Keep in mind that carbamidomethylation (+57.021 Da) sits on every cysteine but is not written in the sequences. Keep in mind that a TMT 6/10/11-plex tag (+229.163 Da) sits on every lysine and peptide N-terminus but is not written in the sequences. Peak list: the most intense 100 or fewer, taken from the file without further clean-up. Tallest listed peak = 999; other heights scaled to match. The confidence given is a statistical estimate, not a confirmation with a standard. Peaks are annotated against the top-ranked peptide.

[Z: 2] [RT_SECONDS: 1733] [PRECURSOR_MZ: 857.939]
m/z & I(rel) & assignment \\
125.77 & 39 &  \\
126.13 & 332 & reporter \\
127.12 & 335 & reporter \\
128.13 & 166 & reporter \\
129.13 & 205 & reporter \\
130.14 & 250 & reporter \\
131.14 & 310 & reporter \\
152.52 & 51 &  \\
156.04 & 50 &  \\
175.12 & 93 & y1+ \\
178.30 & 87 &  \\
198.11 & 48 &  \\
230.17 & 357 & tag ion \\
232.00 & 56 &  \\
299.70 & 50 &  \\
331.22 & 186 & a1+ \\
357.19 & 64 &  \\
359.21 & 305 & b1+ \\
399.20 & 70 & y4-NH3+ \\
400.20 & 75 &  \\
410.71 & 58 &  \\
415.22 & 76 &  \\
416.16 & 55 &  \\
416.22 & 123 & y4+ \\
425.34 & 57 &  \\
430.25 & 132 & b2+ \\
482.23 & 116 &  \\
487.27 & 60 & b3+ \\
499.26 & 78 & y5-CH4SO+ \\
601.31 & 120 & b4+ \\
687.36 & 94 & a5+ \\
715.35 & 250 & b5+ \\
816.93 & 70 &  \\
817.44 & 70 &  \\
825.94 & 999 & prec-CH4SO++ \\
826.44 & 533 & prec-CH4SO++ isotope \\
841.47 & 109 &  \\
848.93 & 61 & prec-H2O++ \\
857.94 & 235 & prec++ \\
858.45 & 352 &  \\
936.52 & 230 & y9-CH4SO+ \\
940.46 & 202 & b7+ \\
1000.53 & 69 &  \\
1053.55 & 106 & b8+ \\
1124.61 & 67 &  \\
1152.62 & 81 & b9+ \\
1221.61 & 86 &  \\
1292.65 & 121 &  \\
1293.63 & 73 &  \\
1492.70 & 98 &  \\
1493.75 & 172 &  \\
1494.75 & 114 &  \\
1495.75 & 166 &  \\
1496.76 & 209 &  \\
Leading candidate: EAGNNPQIVM[+15.9949]GPSR
Assignment confidence: 99%
Modified residues: oxidation on M10
Elemental formula: C68[13C]4H120N21[15N]O24S
Calculated mass: 1713.8671 Da
Matched intensity: 69%
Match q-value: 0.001
Species: Mus musculus
Measured neutral mass: 1713.863 Da
Residues the ladder does not order: P6-Q7, G11-S13

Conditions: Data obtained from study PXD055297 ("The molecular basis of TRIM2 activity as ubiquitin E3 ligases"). The study covers Homo sapiens and Mus musculus. Experimental condition: method: TMT isobaric labelling, high pH reversed-phase fractionation, nanoLC-MS/MS DDA; fraction: fraction 7. Protein cleavage by trypsin. The spectra were recorded with HCD fragmentation.